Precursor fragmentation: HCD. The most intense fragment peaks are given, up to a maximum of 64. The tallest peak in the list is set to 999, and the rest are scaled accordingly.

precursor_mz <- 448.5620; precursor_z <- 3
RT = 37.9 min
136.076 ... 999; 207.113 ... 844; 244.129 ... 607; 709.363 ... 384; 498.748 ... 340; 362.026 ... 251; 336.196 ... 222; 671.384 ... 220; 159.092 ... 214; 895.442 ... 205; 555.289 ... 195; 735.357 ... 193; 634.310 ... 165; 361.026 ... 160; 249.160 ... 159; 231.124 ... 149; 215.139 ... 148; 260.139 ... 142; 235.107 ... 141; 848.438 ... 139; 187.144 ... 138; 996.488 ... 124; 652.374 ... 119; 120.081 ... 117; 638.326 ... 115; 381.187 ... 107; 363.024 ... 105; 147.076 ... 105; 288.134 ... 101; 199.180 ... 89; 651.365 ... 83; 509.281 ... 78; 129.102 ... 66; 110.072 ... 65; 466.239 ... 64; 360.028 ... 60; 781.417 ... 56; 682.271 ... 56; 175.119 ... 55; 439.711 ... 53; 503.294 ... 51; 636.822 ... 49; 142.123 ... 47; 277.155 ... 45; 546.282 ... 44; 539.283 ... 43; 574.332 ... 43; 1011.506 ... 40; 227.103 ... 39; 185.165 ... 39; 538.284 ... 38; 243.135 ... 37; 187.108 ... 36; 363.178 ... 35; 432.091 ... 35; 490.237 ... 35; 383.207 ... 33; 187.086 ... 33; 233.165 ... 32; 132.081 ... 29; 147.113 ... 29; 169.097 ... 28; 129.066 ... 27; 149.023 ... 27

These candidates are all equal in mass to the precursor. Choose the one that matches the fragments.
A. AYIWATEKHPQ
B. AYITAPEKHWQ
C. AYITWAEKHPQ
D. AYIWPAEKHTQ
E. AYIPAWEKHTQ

The peptide is AYITWAEKHPQ (C).

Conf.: near certain, 99%
Assigned peaks:
- 110.072: imm(H)
- 129.066: y1-H2O
- 136.076: imm(Y)
- 147.076: y1
- 159.092: imm(W)
- 187.144: int IT-CO
- 207.113: a2
- 215.139: int IT
- 227.103: y2-NH3
- 235.107: b2
- 244.129: y2
- 249.160: int YI-CO
- 260.139: int TW-CO
- 277.155: int YI
- 288.134: int TW
- 363.178: y3-H2O
- 381.187: y3
- 439.711: y7-NH3++
- 466.239: int AEKH
- 490.237: y8-NH3++
- 498.748: y8++
- 509.281: y4
- 546.282: y9-H2O++
- 555.289: y9++
- 636.822: y10++
- 638.326: y5
- 709.363: y6
- 895.442: y7
- 996.488: y8